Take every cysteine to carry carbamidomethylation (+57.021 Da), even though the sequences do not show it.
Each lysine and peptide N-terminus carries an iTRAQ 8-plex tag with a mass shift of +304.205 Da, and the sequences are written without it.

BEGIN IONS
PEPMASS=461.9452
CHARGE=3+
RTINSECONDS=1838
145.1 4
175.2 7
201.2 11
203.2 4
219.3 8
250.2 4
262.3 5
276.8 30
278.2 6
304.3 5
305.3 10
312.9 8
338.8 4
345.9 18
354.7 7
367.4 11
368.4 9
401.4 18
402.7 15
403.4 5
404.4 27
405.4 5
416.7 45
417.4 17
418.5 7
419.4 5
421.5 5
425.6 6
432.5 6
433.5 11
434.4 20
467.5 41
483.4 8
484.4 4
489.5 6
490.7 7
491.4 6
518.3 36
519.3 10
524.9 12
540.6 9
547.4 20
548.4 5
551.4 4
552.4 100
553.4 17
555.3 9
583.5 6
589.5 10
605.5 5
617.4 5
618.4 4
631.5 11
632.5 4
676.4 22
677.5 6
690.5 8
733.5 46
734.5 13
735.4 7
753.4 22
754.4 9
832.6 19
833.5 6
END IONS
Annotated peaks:
mz,ion
552.4,y2
276.8,y2^2
354.7,y4^2
434.4,b1
547.4,b2
676.4,b3
733.5,b4
367.4,b4^2
832.6,b5
416.7,b5^2
467.5,b6^2
690.5,y4-H2O
345.9,y4-H2O^2
548.4,b2 iso1
553.4,y2 iso1
677.5,b3 iso1
734.5,b4 iso1
833.5,b5 iso1
Hits: {"EIEGVTK": "highly likely"}
Modifications: only the fixed ones; Formula: C47[13C]14H106N14[15N]2O19; Theoretical neutral mass: 1382.8231 Da; Precursor mass error: -6.7 ppm; Measured neutral mass: 1382.814 Da; Stretches of unproven order: none

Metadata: The origin of the sample is Rattus rattus. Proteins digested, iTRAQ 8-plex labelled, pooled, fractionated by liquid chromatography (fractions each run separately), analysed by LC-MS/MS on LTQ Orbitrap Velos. The sample: material: INS-1E insulinoma cells; strain: INS-1E. Peptides were generated by digestion with trypsin. Instrument = LTQ Orbitrap Velos; fragmentation = CID. Fragments were measured at unit resolution, so match them within 0.5 m/z.